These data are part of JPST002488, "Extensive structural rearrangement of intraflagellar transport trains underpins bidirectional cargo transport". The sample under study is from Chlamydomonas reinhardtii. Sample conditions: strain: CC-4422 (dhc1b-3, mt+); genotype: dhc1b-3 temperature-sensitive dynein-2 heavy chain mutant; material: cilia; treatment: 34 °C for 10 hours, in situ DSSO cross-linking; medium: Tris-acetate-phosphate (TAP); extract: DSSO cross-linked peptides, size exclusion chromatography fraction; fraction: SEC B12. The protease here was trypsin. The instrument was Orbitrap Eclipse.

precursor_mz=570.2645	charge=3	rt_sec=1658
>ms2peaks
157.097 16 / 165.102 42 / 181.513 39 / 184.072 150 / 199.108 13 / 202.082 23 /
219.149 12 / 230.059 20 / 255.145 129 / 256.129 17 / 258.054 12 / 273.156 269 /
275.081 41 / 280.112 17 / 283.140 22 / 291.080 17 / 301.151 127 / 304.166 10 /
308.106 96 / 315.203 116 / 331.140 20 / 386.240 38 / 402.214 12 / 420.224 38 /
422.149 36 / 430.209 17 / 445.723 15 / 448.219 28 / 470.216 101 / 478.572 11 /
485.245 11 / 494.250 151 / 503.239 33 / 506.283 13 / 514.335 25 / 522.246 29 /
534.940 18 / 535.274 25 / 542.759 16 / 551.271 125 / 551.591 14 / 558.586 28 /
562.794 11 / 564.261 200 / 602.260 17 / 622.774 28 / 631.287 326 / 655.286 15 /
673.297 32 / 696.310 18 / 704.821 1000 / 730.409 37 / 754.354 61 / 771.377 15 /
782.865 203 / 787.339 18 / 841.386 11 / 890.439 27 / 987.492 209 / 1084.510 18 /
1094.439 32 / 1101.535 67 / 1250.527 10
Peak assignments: 315.203 y3 +PAK; 386.240 y4 +A; 514.335 y5 +K; 730.409 y7 +SE; 890.439 y8 +C(cam); 445.723 y8++; 987.492 y9 +P; 494.250 y9++; 1101.535 y10 +N; 551.271 y10++; 631.287 y11++ +C(cam); 704.821 y12++ +F; 754.354 y13++ +V; 503.239 y13+++; 782.865 y14++ +G; 522.246 y14+++; 202.082 b3 +GSG; 301.151 b4 +V; 448.219 b5 +F; 485.245 y9-H2O++; 1084.510 y10-NH3; 542.759 y10-NH3++; 622.774 y11-NH3++; 696.310 y12-NH3++; 184.072 b3-H2O; 283.140 b4-H2O; 430.209 b5-H2O; 273.156 a4; 420.224 a5; 564.261 parent-H2O+++; 157.097 int. GV; 275.081 int. C(cam)N; 280.112 int. FC(cam)-CO; 304.166 int. GVF; 308.106 int. FC(cam); 422.149 int. FC(cam)N; 602.260 int. PC(cam)SEK; 673.297 int. PC(cam)SEKA
Hits:
#1 GSGVFC(cam)NPC(cam)SEKAPAK	0.99
Formula: C71H113N21O24S2 | Theoretical neutral mass: 1707.7709 Da | Error: +0.5 ppm | Share of listed intensity explained: 85% | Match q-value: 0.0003 | Organism: Chlamydomonas reinhardtii | Order not fixed by the main ion series: G1-S2, S10-E11, P14-K16